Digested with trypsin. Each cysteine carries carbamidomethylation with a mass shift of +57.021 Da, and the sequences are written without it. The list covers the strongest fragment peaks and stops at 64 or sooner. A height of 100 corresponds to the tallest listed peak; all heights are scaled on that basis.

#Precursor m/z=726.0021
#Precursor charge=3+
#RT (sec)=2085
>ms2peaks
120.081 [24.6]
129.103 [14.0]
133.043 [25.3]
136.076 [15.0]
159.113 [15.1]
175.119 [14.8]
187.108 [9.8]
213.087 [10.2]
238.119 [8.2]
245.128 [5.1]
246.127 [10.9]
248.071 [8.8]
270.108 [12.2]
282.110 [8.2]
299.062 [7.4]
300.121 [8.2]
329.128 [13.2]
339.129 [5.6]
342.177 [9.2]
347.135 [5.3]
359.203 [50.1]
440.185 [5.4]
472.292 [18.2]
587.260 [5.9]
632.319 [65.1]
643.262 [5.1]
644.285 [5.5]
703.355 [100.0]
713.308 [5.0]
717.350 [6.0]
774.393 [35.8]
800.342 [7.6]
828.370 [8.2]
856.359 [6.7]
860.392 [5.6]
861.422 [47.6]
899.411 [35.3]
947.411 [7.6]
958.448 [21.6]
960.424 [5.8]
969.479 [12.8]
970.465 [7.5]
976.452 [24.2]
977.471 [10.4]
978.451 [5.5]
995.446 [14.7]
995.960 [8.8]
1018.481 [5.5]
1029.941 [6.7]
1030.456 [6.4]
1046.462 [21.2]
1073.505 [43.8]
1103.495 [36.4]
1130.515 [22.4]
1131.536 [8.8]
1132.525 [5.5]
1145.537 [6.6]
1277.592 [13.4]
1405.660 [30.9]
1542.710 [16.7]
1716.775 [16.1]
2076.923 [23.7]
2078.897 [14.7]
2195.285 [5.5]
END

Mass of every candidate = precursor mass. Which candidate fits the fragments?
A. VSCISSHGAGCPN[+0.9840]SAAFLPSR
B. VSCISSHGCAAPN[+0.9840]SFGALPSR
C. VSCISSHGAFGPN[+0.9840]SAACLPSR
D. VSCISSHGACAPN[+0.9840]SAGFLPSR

Choice C, VSCISSHGAFGPN[+0.9840]SAACLPSR.

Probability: 99%
Fragment ions:
120.08	imm. F
133.04	imm. C(cam)
159.11	a2
175.12	y1
187.11	b2
213.09	int PN[+0.9840]
245.13	y2-NH3
248.07	int SC
270.11	int GPN[+0.9840]
282.11	int PN[+0.9840]S-H2O
300.12	int PN[+0.9840]S
329.13	b3-H2O
342.18	y3-NH3
347.14	b3
359.20	y3
472.29	y4
632.32	y5
703.36	y6
774.39	y7
828.37	b8
861.42	y8
899.41	b9
958.45	y9-H2O
976.45	y9
995.45	y19++
1018.48	a10
1030.46	y20-NH3++
1046.46	b10
1073.51	y10
1103.50	b11
1130.52	y11
1277.59	y12
1405.66	y14
1542.71	y15
1716.78	y17
2076.92	y20